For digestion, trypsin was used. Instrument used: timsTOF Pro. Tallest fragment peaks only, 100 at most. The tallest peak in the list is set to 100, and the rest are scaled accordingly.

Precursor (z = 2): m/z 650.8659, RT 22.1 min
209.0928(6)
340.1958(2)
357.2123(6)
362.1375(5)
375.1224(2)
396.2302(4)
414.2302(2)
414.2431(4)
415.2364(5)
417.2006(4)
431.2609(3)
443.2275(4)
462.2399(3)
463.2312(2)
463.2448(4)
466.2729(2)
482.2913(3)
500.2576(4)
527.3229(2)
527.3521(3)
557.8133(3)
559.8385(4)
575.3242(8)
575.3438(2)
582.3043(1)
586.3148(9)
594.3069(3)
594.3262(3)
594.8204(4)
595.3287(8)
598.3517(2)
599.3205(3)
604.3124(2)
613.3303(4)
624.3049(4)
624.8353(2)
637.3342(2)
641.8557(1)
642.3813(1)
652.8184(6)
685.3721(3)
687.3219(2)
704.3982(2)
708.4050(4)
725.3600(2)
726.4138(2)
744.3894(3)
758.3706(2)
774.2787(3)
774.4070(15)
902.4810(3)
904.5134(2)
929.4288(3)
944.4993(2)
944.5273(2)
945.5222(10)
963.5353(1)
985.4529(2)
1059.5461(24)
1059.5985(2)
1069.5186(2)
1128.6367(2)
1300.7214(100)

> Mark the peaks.
* 462.2399 = y4+
* 575.3242 = y5+ +L
* 774.4070 = y7+ +AQ
* 944.5273 = y9+ +GI
* 1059.5461 = y10+ +D
* 594.3262 = y11++ +K
* 357.2123 = b3+ +LKD
* 414.2302 = b4+ +G
* 527.3229 = b5+ +I
* 598.3517 = b6+ +A
* 726.4138 = b7+ +Q
* 685.3721 = y6-H2O+
* 396.2302 = b4-H2O+
* 708.4050 = b7-H2O+
* 641.8557 = parent-H2O++
* 1300.7214 = parent+

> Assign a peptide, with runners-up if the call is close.
LKDGIAQLSAER - 0.99

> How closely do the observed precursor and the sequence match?
The calculated m/z equals 650.8646; accordingly, the error equals +2.0 ppm.

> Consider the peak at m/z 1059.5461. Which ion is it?
Assignment for m/z 1059.5461: y10+, i.e. the last 10 residues (DGIAQLSAER), charge 1+.

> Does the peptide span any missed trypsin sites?
After K2; 1 in total.